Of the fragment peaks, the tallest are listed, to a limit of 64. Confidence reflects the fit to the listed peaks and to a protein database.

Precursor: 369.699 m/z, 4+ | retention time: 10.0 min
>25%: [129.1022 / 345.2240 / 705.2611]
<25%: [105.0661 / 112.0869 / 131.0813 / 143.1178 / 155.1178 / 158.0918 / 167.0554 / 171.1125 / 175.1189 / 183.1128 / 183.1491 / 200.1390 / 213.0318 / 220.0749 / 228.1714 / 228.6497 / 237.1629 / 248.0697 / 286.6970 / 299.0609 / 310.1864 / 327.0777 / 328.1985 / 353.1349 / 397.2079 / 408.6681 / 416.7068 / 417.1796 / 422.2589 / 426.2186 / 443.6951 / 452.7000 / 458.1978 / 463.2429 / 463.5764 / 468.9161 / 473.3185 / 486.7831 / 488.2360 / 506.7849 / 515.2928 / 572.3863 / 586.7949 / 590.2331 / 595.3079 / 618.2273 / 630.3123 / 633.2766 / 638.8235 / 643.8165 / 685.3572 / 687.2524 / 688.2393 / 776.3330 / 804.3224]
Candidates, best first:
1. AKSC(cam)GERDVKGIR, 0.99
PTMs: carbamidomethylation on C4
Calculated mass: 1474.7674 Da
Share of listed intensity explained: 53%
Bonds covered: 10 of 12
Protein match: Mitogen-activated protein kinase kinase kinase 5 (MAP3K5, Q99683)
Residues: 1002-1014
Measured neutral mass: 1474.767 Da
Stretches of unproven order: R7-D8, G11-I12
Fragment matches:
112.0869 imm R-NH3
143.1178 int(GI-CO)
158.0918 y1-NH3
171.1125 int(GI)
175.1189 y1
183.1128 b2-NH3
200.1390 b2
220.0749 int(SC(cam)-CO)
228.1714 int(VK)
228.6497 y4-NH3 2+
237.1629 y4 2+
248.0697 int(SC(cam))
286.6970 y5 2+
328.1985 y3-NH3
345.2240 y3
397.2079 y10 3+
422.2589 y7 2+
426.2186 y11 3+
443.6951 b8-H2O 2+
452.7000 b8 2+
458.1978 int(GERD)
468.9161 y12 3+
473.3185 y4
486.7831 y8 2+
506.7849 y9-NH3 2+
515.2928 y9 2+
572.3863 y5
586.7949 y10-NH3 2+
595.3079 y10 2+
630.3123 y11-NH3 2+
638.8235 y11 2+

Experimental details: The sample was prepared from Homo sapiens. The sample: tag: TAP. Digestion: trypsin. The technique used to fragment the peptides was HCD.